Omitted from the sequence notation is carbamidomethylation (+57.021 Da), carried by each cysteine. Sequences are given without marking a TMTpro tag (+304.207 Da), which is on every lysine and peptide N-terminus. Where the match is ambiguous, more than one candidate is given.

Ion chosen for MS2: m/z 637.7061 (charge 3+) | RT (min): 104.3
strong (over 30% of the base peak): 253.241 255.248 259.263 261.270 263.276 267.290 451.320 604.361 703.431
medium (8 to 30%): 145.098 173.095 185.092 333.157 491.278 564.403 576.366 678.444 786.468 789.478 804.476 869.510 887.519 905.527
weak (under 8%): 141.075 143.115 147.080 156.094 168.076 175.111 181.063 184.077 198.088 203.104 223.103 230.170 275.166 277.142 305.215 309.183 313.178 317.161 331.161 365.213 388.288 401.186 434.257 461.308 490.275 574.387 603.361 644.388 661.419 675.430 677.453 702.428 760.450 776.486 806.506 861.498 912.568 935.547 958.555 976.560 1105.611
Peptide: EGIVTTAEQNIK, near certain, 99%
Mods: only the fixed ones; Elemental formula: C71[13C]14H145N17[15N]4O27; Precursor error: -0.3 ppm; Intensity explained: 33%; Bonds covered: 11 of 11; Residues whose order the peaks leave open: none
Assigned peaks:
451.320: y1
564.403: y2
678.444: y3
806.506: y4
935.547: y5
434.257: b1
491.278: b2
604.361: b3
703.431: b4
804.476: b5
905.527: b6
976.560: b7
1105.611: b8
661.419: y3-NH3
789.478: y4-NH3
786.468: b5-H2O
887.519: b6-H2O
958.555: b7-H2O
576.366: a3
776.486: a5
305.215: cleaved tag

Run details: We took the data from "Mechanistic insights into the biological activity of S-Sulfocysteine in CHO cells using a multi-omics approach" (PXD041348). The sample originates from Cricetulus griseus. Sample details: run type: fraction series; strain: CHO-K1 GS; material: cells; extract: tryptic peptides, high pH reversed-phase fraction; fraction: fraction 2. Cleavage enzyme: trypsin. The peptides were measured on timsTOF Pro.